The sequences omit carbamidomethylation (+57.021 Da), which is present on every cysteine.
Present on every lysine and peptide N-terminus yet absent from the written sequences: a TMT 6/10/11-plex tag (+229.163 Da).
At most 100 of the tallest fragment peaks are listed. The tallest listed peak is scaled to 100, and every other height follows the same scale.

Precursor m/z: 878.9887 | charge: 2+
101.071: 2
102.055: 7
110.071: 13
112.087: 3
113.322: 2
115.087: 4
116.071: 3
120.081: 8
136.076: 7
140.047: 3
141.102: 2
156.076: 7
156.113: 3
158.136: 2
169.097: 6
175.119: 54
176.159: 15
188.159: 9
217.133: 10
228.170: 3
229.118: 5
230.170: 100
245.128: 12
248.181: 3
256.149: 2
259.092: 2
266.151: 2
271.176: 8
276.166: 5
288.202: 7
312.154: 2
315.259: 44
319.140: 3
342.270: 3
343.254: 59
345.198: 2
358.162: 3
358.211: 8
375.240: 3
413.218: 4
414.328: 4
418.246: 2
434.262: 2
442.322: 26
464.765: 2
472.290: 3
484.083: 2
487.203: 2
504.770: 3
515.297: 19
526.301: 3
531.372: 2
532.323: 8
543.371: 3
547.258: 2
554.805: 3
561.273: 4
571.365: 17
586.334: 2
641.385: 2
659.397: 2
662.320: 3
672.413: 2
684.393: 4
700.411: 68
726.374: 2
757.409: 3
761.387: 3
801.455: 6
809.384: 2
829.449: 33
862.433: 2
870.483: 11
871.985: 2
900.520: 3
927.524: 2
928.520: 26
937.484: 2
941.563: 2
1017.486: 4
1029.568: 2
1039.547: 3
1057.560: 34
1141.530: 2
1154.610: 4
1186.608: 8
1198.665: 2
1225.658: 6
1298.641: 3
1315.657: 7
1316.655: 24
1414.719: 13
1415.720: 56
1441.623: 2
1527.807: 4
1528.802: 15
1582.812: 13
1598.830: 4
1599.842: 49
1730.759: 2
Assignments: y1 +R (175.12); y2 +L (288.20); y4 +PF (532.32); y8^2 (464.77); y10 +EE (1186.61); y11 +E (1315.66); y12 +V (1414.72); b1 +I (343.25); b2 +V (442.32); b3 +E (571.37); b4 +E (700.41); b5 +E (829.45); b6 +V (928.52); b7 +E (1057.56); b8 +P (1154.61); b9 +A (1225.66); y2-NH3 (271.18); y3-NH3 (418.25); y4-NH3 (515.30); y5-NH3 (586.33); b7-H2O (1039.55); a1 (315.26); a2 (414.33); a3 (543.37); a4 (672.41); a5 (801.46); a6 (900.52); a7 (1029.57); int. PA-CO (141.10); int. PA (169.10); int. PF-CO (217.13); int. VE (229.12); int. PF (245.13); int. EE (259.09); int. PAP (266.15); int. VEE (358.16); int. PFL (358.21); int. PAPF (413.22); int. VEEE (487.20); int. PAPFL (526.30); immonium E (102.06); immonium R-NH3 (112.09); immonium F (120.08); whole tag (230.17)
Top hit: IVEEEVEPAPFLR
Estimated confidence: very high
Alternatives: none in contention
Elemental formula: C78[13C]4H130N17[15N]O24; Monoisotopic mass: 1755.9610 Da; Matched intensity: 66%; Bond coverage: 11 of 12; Source protein: Uncharacterized protein (NEMVEDRAFT_v1g82183, A7RHG7); Protein positions: 256-268; Species: Nematostella vectensis; Measured neutral mass: 1755.963 Da

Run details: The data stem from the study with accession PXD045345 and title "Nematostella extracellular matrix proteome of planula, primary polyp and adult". Sample from Nematostella vectensis. Enzymatic digestion was performed using trypsin. The data come from Q Exactive.